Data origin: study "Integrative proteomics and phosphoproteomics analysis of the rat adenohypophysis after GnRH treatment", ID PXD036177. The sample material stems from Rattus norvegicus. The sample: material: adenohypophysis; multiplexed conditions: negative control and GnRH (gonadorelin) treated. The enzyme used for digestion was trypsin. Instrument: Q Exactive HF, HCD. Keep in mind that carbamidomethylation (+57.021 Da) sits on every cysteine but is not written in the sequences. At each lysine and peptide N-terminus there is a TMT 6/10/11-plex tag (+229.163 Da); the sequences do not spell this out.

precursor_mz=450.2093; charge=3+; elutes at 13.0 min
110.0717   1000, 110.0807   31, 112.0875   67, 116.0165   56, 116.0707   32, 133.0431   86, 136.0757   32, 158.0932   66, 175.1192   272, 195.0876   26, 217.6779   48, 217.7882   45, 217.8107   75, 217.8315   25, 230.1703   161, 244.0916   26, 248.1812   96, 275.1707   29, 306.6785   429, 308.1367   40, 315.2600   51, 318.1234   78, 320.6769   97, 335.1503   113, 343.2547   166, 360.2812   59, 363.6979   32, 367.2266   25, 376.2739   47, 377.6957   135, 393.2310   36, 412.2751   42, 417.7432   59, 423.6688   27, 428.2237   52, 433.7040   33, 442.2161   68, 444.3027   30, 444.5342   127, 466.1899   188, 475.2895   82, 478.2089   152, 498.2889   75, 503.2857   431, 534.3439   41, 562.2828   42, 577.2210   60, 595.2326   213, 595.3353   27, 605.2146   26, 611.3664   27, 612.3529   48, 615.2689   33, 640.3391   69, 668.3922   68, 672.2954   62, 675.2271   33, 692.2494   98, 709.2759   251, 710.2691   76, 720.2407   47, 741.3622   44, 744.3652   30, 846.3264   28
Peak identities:
175.1192	y1 +R
335.1503	y2 +C
466.1899	y3 +M
595.2326	y4 +E
709.2759	y5 +N
846.3264	y6 +H
423.6688	y6 2+
343.2547	b1 +L
503.2857	b2 +C
640.3391	b3 +H
320.6769	b3 2+
377.6957	b4 2+ +N
442.2161	b5 2+ +E
158.0932	y1-NH3
318.1234	y2-NH3
577.2210	y4-H2O
692.2494	y5-NH3
433.7040	b5-NH3 2+
315.2600	a1
475.2895	a2
612.3529	a3
444.5342	precursor-NH3 3+
244.0916	internal-NE
110.0717	immonium H
112.0875	immonium R-NH3
133.0431	immonium C(cam)
230.1703	intact tag
What it could be: {"LCHNEMCR": "very strong"}
Elemental formula: C50[13C]4H90N17[15N]O16S3
Monoisotopic mass: 1347.6049 Da
Neutral mass: 1347.606 Da